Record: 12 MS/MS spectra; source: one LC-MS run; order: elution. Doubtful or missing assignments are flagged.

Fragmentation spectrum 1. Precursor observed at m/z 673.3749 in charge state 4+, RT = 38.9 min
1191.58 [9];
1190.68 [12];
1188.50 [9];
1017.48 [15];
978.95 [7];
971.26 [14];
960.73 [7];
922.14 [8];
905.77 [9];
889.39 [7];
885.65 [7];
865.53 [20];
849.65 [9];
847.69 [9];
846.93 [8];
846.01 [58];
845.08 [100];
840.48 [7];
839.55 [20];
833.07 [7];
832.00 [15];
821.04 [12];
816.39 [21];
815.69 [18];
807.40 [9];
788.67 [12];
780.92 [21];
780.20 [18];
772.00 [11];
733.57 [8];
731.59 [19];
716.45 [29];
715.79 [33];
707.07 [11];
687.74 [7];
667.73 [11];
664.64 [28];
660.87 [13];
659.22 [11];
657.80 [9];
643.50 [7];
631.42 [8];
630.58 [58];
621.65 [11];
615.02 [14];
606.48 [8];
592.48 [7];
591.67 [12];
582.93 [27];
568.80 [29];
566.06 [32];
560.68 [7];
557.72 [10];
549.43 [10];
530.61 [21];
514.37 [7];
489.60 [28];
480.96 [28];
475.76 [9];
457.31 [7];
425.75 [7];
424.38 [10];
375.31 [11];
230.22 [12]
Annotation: 733.57 (y2) | 847.69 (y3) | 424.38 (y3++) | 960.73 (y4) | 480.96 (y4++) | 530.61 (y5++) | 566.06 (y6++) | 630.58 (y7++) | 687.74 (y8++) | 731.59 (y9++) | 788.67 (y10++) | 832.00 (y11++) | 905.77 (y12++) | 971.26 (y13++) | 375.31 (b4++) | 514.37 (b6++) | 557.72 (b7++) | 615.02 (b8++) | 715.79 (b10++) | 865.53 (b13++) | 922.14 (b14++) | 978.95 (b15++) | 707.07 (b10-H2O++)
Hits:
#1 (+229.16)-SRFEMFSNSDEAVINK(+229.16)K(+229.16) isolated at M+1 99%

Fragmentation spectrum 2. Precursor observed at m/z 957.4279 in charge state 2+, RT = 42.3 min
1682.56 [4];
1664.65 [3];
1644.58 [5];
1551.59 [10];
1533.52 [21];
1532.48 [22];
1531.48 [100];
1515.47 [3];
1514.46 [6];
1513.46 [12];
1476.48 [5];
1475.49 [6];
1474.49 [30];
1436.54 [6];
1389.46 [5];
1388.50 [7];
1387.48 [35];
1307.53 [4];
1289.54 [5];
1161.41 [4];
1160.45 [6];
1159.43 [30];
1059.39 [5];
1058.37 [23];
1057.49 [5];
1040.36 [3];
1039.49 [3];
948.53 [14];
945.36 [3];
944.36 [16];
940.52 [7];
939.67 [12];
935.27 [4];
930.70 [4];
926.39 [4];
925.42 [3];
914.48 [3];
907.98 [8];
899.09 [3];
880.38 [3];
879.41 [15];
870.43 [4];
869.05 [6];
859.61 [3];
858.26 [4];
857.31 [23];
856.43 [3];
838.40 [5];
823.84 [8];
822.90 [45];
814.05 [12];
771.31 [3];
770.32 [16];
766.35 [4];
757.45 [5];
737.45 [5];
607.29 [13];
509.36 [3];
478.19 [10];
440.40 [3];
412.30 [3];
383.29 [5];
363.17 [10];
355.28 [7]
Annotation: 363.17 (y3) | 478.19 (y4) | 607.29 (y5) | 770.32 (y6) | 857.31 (y7) | 944.36 (y8) | 1058.37 (y9) | 1159.43 (y10) | 1387.48 (y11) | 1474.49 (y12) | 1531.48 (y13) | 766.35 (y13++) | 1644.58 (y14) | 822.90 (y14++) | 879.41 (y15++) | 907.98 (y16++) | 383.29 (b4) | 440.40 (b5) | 856.43 (b8) | 1057.49 (b10) | 1307.53 (b12) | 1436.54 (b13) | 1551.59 (b14) | 1682.56 (b15) | 926.39 (y8-H2O) | 1513.46 (y13-H2O) | 814.05 (y14-H2O++) | 509.36 (b6-H2O) | 737.45 (b7-H2O) | 838.40 (b8-H2O) | 1039.49 (b10-H2O) | 1289.54 (b12-H2O) | 1664.65 (b15-H2O) | 355.28 (a4) | 412.30 (a5) | 948.53 (precursor-H2O++) | 771.31 (y6 isotope) | 858.26 (y7 isotope) | 945.36 (y8 isotope) | 1059.39 (y9 isotope) | 1160.45 (y10 isotope) | 1388.50 (y11 isotope) | 1475.49 (y12 isotope) | 1532.48 (y13 isotope)
Hits:
#1 VGLIGSC(+125.05)TNSSYEDMGR 99%

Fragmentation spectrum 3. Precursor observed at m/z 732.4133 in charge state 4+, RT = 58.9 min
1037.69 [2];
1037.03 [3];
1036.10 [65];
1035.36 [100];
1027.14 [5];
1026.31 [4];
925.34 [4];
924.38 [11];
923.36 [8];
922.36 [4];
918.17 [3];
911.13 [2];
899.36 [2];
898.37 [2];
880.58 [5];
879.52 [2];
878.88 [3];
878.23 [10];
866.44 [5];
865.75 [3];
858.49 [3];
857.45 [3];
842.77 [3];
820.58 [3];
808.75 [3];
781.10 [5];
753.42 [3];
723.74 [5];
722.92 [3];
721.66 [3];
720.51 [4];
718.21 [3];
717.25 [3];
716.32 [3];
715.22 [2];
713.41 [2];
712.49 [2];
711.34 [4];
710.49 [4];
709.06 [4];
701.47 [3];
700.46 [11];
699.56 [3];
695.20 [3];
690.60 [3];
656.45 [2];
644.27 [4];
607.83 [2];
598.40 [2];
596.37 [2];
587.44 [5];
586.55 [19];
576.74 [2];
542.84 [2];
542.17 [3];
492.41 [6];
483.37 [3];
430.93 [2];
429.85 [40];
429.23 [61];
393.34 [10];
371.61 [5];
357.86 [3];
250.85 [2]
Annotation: 1035.36 (y16++) | 857.45 (b5) | 429.23 (b5++) | 820.58 (b12++) | 878.23 (b13++) | 586.55 (y5 or y8++)
Hits:
#1 (+229.16)-NRIEDPEINSIEDVK(+229.16)EGQLLR isolated at M+1 80%
#2 (+229.16)-NRIEDPEINSIEDVK(+229.16)EGQ(+0.98)LLR 15%
The extra dalton could be deamidation or an isotope peak.

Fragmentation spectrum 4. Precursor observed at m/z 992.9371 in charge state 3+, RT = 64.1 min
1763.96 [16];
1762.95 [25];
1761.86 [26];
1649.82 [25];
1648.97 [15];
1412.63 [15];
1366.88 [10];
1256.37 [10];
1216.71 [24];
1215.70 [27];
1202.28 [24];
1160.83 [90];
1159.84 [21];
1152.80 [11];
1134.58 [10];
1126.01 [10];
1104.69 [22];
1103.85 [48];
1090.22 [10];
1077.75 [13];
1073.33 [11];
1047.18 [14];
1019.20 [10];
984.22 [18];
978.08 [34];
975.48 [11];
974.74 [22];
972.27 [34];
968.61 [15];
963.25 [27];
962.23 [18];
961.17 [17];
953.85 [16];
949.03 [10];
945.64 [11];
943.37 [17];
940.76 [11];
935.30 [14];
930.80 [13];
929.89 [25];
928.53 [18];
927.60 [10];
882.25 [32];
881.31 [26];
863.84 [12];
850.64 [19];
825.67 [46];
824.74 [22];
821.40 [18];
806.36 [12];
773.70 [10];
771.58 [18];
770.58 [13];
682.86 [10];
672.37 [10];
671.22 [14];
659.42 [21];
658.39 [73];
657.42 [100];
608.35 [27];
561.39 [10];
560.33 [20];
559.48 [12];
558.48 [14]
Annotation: 560.33 (y3) | 657.42 (y4) | 770.58 (y5) | 928.53 (b4) | 824.74 (b11++) | 881.31 (b12++) | 929.89 (b13++) | 978.08 (b14++) | 1159.84 (b17++) | 773.70 (b17+++) | 968.61 (b5-NH3) | 771.58 (a3) | 561.39 (y3 isotope)
Hits:
#1 (+229.16)-VK(+229.16)LEGHELPADLPPHLIPPSK(+229.16) isolated at M+2 99%

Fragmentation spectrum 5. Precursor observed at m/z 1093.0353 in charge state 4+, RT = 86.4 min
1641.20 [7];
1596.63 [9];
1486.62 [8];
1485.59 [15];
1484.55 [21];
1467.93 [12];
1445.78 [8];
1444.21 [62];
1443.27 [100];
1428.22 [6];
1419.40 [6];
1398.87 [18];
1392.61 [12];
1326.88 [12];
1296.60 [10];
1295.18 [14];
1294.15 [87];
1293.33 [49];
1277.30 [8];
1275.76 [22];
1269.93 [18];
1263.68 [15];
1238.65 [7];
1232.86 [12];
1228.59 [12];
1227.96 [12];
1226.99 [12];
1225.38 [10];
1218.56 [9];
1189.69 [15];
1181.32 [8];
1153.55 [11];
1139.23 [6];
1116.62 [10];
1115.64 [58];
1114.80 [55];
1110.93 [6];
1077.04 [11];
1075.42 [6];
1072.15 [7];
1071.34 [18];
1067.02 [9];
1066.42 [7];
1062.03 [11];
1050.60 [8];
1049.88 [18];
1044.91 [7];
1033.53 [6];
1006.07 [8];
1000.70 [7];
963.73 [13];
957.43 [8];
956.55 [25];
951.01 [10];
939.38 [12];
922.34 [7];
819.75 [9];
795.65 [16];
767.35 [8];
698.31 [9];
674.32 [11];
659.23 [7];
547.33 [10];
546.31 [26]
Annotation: 546.31 (y6) | 674.32 (y7) | 1484.55 (y15) | 1075.42 (b7) | 659.23 (b9++) | 767.35 (b11++) | 1006.07 (b16++) | 1049.88 (b17++) | 1114.80 (b18++) | 1228.59 (b20++) | 1392.61 (b23++) | 1443.27 (b24++) | 547.33 (y6 isotope) | 1485.59 (y15 isotope)
Hits:
#1 (+229.16)-RLYQGN(+0.98)LLEESGPPPESMPEMPTTPPAESSIEQPGSQSA 45%
#2 (+229.16)-RLYQGNLLEESGPPPESMPEMPTTPPAESSIEQPGSQSA isolated at M+1 30%
#3 (+229.16)-RLYQ(+0.98)GNLLEESGPPPESMPEMPTTPPAESSIEQPGSQSA 10%
The extra dalton could be deamidation or an isotope peak.

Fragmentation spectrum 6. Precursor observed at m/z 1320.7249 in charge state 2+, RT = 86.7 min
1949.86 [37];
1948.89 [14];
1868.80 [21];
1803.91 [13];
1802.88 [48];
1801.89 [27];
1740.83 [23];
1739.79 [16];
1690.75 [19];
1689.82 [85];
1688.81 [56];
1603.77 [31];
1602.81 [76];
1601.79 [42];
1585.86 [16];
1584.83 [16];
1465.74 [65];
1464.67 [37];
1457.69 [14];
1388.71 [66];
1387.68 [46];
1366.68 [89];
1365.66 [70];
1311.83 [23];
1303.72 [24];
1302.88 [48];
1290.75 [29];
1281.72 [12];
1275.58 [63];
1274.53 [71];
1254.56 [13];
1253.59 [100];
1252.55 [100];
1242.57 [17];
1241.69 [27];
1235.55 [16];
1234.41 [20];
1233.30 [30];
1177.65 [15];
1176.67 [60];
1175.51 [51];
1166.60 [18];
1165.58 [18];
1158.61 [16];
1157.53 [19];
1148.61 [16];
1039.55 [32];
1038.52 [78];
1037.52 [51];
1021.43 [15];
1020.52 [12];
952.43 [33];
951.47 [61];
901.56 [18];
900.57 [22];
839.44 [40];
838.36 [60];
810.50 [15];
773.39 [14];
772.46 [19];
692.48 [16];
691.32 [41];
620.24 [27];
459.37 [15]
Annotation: 459.37 (y4) | 772.46 (y7) | 900.57 (y8) | 1037.52 (y9) | 1165.58 (y10) | 1252.55 (y11) | 1365.66 (y12) | 1464.67 (y13) | 1601.79 (y14) | 1688.81 (y15) | 1801.89 (y16) | 1948.89 (y17) | 620.24 (b3) | 691.32 (b4) | 838.36 (b5) | 951.47 (b6) | 1038.52 (b7) | 1175.51 (b8) | 1274.53 (b9) | 1387.68 (b10) | 1602.81 (b12) | 1739.79 (b13) | 1176.67 (b19++) | 1233.30 (b20++) | 1148.61 (y10-NH3) | 1021.43 (b7-NH3) | 1157.53 (b8-H2O) | 1457.69 (b11-NH3) | 1020.52 (y9-NH3 or b7-H2O) | 1584.83 (y14-NH3 or b12-H2O) | 692.48 (b4 isotope) | 839.44 (b5 isotope) | 952.43 (b6 isotope) | 1039.55 (b7 isotope) | 1158.61 (b8-H2O isotope) | 1275.58 (b9 isotope) | 1603.77 (b12 isotope)
Hits:
#1 (+229.16)-FENAFLSHVISQHQSLLGNIR isolated at M+1 99%

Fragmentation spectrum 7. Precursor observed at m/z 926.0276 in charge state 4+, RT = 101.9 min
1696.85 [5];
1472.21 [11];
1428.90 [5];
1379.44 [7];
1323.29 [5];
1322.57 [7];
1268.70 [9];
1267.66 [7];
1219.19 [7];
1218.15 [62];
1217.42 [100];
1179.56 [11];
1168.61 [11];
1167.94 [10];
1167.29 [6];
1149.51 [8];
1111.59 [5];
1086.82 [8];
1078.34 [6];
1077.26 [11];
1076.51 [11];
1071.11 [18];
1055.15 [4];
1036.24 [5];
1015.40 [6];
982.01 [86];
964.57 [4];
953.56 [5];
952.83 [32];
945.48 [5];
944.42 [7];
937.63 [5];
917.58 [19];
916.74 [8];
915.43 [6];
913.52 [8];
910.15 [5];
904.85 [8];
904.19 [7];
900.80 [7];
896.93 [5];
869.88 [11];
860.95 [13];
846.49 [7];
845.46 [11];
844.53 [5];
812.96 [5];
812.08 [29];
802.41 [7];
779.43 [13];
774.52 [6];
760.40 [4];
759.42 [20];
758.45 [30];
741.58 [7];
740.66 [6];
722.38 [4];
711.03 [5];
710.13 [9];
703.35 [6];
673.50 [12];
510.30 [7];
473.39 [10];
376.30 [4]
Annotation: 376.30 (y1) | 473.39 (y2) | 758.45 (y5) | 845.46 (y6) | 944.42 (y7) | 1267.66 (y10) | 1076.51 (b16++) | 1111.59 (b17++) | 1168.61 (b18++) | 1217.42 (b19++) | 1379.44 (b22++) | 1428.90 (b23++) | 1472.21 (b24++) | 710.13 (y16+++ or b11++) | 846.49 (y6 isotope) | 945.48 (y7 isotope)
Hits:
#1 (+229.16)-SVSEIN(+0.98)SDDELPGK(+229.16)GYALVPIIVSPSTPK(+229.16) 80%
#2 (+229.16)-SVSEINSDDELPGK(+229.16)GYALVPIIVSPSTPK(+229.16) isolated at M+1 10%
The extra dalton could be deamidation or an isotope peak.

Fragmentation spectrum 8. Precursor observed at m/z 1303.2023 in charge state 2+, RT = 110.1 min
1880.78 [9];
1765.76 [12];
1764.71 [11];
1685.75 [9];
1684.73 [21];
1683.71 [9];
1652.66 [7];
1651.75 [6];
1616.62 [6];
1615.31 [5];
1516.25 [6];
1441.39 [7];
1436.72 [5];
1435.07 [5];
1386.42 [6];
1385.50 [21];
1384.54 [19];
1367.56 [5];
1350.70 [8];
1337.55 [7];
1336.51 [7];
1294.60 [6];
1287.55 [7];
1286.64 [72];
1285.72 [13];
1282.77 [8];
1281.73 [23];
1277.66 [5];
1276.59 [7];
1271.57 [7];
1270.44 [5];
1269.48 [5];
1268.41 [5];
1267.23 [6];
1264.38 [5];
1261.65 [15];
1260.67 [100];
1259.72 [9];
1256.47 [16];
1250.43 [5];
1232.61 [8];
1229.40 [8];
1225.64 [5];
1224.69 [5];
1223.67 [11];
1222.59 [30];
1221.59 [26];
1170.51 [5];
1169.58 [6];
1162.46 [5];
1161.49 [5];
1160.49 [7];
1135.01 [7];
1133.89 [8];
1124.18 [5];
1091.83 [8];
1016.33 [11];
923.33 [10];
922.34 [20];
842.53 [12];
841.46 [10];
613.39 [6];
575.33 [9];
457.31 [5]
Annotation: 1124.18 (y19++) | 457.31 (b3) | 613.39 (b5) | 841.46 (b7) | 1259.72 (y9-H2O) | 1260.67 (y9-NH3) | 1261.65 (y9-NH3 isotope)
Hits:
#1 (+229.16)-GAVVGIDLGTTNSC(+125.05)VAVMEGK(+229.16) isolated at M+1 55%

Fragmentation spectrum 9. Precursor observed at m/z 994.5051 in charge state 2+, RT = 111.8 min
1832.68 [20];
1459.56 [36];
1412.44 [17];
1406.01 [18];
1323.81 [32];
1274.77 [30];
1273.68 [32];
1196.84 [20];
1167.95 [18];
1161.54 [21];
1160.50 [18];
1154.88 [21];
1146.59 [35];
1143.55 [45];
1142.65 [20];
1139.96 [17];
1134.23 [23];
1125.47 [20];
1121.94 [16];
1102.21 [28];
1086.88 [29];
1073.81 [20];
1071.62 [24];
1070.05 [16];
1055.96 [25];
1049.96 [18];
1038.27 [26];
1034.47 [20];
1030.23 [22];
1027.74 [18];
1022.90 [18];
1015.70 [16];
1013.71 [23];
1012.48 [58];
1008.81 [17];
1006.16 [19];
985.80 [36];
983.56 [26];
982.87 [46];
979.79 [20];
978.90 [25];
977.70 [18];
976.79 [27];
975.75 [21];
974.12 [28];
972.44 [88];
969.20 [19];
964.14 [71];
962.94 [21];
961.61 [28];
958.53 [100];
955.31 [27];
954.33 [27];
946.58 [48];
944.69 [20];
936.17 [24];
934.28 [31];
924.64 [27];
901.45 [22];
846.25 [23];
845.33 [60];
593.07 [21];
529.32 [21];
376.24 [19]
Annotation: 845.33 (y7) | 1160.50 (y10) | 1273.68 (y11) | 1459.56 (y13) | 529.32 (b3) | 1143.55 (b9) | 901.45 (a7) | 985.80 (precursor-H2O++) | 846.25 (y7 isotope)
Hits:
#1 (+229.16)-TVVGQ(+0.98)ITVDMMYGGMR 35%

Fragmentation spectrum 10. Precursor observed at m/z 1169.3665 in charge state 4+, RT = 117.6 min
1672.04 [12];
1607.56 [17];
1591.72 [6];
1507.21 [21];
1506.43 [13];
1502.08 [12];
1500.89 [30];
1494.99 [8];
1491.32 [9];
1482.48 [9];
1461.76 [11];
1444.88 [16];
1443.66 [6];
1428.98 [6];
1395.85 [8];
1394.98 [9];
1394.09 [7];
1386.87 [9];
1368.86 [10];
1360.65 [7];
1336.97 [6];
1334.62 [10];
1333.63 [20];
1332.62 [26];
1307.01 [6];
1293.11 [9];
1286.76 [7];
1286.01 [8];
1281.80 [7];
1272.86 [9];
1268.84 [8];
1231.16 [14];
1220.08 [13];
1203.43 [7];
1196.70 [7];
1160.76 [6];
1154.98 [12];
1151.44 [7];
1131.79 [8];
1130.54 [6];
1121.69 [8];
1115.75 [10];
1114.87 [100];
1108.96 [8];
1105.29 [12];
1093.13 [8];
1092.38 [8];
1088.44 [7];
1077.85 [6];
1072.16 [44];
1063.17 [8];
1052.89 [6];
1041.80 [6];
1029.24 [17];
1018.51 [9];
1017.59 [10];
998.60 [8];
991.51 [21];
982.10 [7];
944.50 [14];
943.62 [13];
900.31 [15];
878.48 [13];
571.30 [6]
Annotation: 1017.59 (y10) | 1088.44 (y11) | 1332.62 (y13) | 1052.89 (y20++) | 1394.09 (y24++) | 571.30 (b3) | 943.62 (b12++) | 1041.80 (b14++) | 1443.66 (y14-NH3) | 1672.04 (y27-H2O++) | 1368.86 (b18-H2O++) | 1333.63 (y13 isotope)
Hits:
#1 (+229.16)-ILDILGETC(+125.05)K(+229.16)SEPVK(+229.16)EEGSELEQPFAQATSSVGPDR isolated at M+2 65%
#2 (+229.16)-ILDILGETC(+125.05)K(+229.16)SEPVK(+229.16)EEGSELEQ(+0.98)PFAQATSSVGPDR isolated at M+1 15%
The extra dalton could be deamidation or an isotope peak.

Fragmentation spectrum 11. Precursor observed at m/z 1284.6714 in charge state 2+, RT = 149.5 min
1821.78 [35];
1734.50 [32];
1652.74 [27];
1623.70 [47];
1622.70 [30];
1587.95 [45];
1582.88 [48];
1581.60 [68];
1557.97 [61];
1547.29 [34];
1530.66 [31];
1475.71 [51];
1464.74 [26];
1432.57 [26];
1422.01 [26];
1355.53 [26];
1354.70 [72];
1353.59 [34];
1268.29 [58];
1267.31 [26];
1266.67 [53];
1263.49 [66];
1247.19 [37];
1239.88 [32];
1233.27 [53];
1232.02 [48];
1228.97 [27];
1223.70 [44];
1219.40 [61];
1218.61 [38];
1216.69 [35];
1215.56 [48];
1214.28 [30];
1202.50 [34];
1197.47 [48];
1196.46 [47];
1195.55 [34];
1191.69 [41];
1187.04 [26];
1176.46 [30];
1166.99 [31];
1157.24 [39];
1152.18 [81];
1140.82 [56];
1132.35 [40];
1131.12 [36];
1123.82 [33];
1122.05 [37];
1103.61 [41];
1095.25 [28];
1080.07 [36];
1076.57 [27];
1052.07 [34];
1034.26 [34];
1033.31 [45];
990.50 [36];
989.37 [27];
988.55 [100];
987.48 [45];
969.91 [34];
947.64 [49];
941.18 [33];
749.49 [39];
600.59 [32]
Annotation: 987.48 (y9) | 1215.56 (y11) | 1821.78 (y17) | 1353.59 (b11) | 1581.60 (b13) | 1652.74 (b14) | 1076.57 (b8-H2O) | 1216.69 (y11 isotope)
Hits:
#1 (+229.16)-EVAAFAQ(+0.98)FGSDLDAATQQLLSR 30%
#2 (+229.16)-EVAAFAQFGSDLDAATQ(+0.98)QLLSR 5%
Positional isomers that this scan does not fully resolve.

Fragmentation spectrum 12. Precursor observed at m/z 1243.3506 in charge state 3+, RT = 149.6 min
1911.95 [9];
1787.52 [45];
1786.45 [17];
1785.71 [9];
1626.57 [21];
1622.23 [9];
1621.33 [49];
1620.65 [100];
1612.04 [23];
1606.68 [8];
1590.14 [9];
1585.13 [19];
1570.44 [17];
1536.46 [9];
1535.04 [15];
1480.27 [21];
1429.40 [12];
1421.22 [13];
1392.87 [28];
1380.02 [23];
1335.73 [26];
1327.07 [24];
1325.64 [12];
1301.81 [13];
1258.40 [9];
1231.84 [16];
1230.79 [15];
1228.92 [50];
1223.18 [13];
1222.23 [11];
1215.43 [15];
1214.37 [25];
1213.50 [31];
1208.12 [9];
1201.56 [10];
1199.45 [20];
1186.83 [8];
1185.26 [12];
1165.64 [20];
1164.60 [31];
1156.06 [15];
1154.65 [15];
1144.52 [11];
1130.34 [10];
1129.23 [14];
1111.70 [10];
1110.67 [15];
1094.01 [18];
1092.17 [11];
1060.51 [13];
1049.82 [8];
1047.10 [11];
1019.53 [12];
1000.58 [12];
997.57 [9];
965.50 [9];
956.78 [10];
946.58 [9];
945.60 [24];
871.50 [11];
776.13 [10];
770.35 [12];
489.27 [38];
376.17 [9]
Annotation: -
Hits: unknown

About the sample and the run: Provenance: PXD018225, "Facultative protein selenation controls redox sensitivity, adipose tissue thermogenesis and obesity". Organism of origin: Mus musculus. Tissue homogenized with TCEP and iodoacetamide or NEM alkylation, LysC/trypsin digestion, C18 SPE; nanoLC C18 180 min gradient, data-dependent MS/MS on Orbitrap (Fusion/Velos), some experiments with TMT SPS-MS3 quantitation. Digestion of the proteins employed trypsin. Measured on LTQ Orbitrap Velos (CID). Fragment masses are of low resolution, good to about 0.5 m/z.